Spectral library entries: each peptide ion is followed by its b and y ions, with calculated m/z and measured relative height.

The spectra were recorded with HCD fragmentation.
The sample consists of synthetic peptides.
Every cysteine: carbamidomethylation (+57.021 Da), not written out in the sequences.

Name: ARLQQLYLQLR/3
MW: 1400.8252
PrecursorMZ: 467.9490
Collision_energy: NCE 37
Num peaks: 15
175.119 33 y1
228.146 15 b2
235.148 13 b4 2+
288.203 12 y2
299.177 7 b5 2+
341.230 13 b3
416.262 38 y3
469.288 57 b4
529.346 85 y4
597.347 79 b5
692.409 100 y5
710.431 25 b6
805.493 17 y6
873.494 5 b7
933.552 1 y7

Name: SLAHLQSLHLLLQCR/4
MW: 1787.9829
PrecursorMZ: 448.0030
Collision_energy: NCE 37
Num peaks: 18
175.119 36 y1
201.123 23 b2
335.150 20 y2
409.219 8 b4
463.208 39 y3
470.263 19 y7 2+
494.272 12 b9 2+
506.617 3 y12 3+
522.303 4 b5
576.292 65 y4
650.362 23 b6
689.376 100 y5
690.893 11 y11 2+
737.394 3 b7
802.460 64 y6
850.478 8 b8
851.483 4 y14 2+
939.519 28 y7

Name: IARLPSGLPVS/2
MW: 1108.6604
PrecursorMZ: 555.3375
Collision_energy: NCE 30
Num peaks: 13
106.050 2 y1
205.118 2 y2
302.171 53 y3
341.230 2 b3
348.214 3 b7 2+
404.756 16 b8 2+
453.282 32 b9 2+
454.314 2 b4
502.816 3 b10 2+
638.398 2 b6
695.420 12 b7
808.504 100 b8
925.547 1 y9

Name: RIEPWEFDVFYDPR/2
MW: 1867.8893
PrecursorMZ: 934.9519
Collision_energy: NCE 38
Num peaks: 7
175.119 20 y1
272.172 100 y2
399.235 7 b3
811.410 2 b6
1073.505 8 b8
1597.732 8 b12
1599.711 3 y12

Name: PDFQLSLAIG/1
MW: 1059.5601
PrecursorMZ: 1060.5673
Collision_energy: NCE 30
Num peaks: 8
213.087 28 b2
360.155 32 b3
488.214 100 b4
601.298 47 b5
688.330 29 b6
801.414 13 b7
872.451 24 b8
985.535 4 b9

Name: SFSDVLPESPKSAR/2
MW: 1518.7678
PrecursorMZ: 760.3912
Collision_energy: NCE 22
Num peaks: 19
175.119 1 y1
235.108 4 b2
322.140 1 b3
436.235 6 y8 2+
437.167 9 b4
492.777 7 y9 2+
536.235 19 b5
542.311 5 y10 2+
558.336 4 y5
599.825 3 y11 2+
643.341 12 y12 2+
645.368 4 y6
649.319 21 b6
774.410 2 y7
871.463 100 y8
984.547 24 y9
1083.616 2 y10
1198.643 1 y11
1285.675 3 y12

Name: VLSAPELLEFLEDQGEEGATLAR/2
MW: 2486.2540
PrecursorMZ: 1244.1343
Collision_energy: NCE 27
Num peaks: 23
175.119 32 y1
213.160 18 b2
246.156 20 y2
300.192 12 b3
359.240 16 y3
460.288 22 y4
588.346 34 y6
710.408 16 b7
717.389 22 y7
823.492 16 b8
903.453 41 y9
952.535 10 b9
1031.512 27 y10
1059.023 100 y19 2+
1094.542 18 y20 2+
1099.603 17 b10
1138.058 12 y21 2+
1146.539 73 y11
1275.581 80 y12
1388.665 56 y13
1535.734 58 y14
1664.776 49 y15
1777.860 33 y16

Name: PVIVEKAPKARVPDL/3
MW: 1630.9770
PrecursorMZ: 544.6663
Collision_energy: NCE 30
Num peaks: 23
132.102 17 y1
197.128 47 b2
247.129 5 y2
310.213 11 b3
344.182 5 y3
369.231 2 b7 2+
409.281 3 b4
443.250 1 y4
448.272 19 y8 2+
483.790 6 y9 2+
538.324 4 b5
547.838 15 y10 2+
612.359 14 y11 2+
661.893 42 y12 2+
670.388 7 y6
718.435 100 y13 2+
737.456 3 b7
750.948 2 b14 2+
767.969 34 y14 2+
798.483 3 y7
895.536 25 y8
966.573 9 y9
1223.711 2 y11

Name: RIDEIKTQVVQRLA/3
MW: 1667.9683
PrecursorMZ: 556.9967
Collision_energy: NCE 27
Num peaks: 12
428.748 20 b7 2+
487.299 40 y4
492.777 20 b8 2+
514.262 40 b4
542.311 40 b9 2+
578.364 40 y10 2+
586.367 100 y5
627.346 60 b5
685.436 60 y6
755.441 60 b6
813.494 40 y7
914.542 20 y8

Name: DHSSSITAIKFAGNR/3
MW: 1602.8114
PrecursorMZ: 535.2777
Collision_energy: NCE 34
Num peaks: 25
127.050 2 b2 2+
175.119 90 y1
253.093 79 b2
340.125 8 b3
346.183 13 y3
346.696 15 y6 2+
403.238 9 y7 2+
417.220 33 y4
427.157 3 b4
489.280 12 y9 2+
514.189 5 b5
545.822 4 y10 2+
564.289 100 y5
589.338 8 y11 2+
627.273 4 b6
632.854 12 y12 2+
676.370 39 y13 2+
692.384 42 y6
715.357 5 b14 2+
728.321 5 b7
799.358 13 b8
805.468 13 y7
876.505 9 y8
912.442 4 b9
977.553 9 y9

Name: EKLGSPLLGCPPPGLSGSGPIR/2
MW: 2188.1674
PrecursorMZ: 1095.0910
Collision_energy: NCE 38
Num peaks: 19
175.119 7 y1
258.145 6 b2
371.229 6 b3
442.277 5 y4
515.282 3 b5
519.291 12 y11 2+
567.817 4 y12 2+
586.331 3 y6
673.363 6 y7
843.468 5 y9
940.521 13 y10
1037.574 22 y11
1134.627 100 y12
1294.657 14 y13
1351.679 45 y14
1464.763 19 y15
1577.847 2 y16
1674.900 28 y17
1818.953 5 y19